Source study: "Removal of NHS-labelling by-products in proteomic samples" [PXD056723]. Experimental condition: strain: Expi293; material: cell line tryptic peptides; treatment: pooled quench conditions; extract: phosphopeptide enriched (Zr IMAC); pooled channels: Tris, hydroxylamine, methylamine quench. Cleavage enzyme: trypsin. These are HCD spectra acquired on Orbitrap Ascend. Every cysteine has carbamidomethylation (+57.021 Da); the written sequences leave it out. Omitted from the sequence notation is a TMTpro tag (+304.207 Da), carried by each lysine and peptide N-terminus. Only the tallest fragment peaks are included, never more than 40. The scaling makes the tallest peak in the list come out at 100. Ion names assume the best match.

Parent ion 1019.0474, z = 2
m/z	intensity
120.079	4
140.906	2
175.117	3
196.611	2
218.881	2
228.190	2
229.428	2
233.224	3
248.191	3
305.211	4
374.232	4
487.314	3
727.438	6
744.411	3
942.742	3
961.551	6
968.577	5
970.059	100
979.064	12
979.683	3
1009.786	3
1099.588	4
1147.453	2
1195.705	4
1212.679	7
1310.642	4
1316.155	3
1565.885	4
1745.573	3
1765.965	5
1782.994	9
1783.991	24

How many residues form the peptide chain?
Number of residues: 15.

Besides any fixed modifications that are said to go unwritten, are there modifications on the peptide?
Yes, it bears phosphorylation on S1.

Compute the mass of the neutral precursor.
From (m/z − 1.00728) × 2 we get 2036.080 Da.

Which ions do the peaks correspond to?
y1 +R = 175.117, y7 = 727.438, y9 +QL = 968.577, y11 +NI = 1195.705, y14 +LEQ = 1565.885, b8 = 1310.642, b2-H3PO4 = 487.314, b4-H3PO4 = 744.411, b7-H3PO4 = 1099.588, b8-H3PO4 = 1212.679, precursor-H3PO4++ = 970.059, cleaved tag = 305.211

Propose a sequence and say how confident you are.
1. S[+79.9663]LEQNIQLPAALLSR (99%)

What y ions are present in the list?
y1, y7, y9, y11 and y14.

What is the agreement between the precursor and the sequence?
Error in ppm: -9.3 (calculated m/z 1019.0569).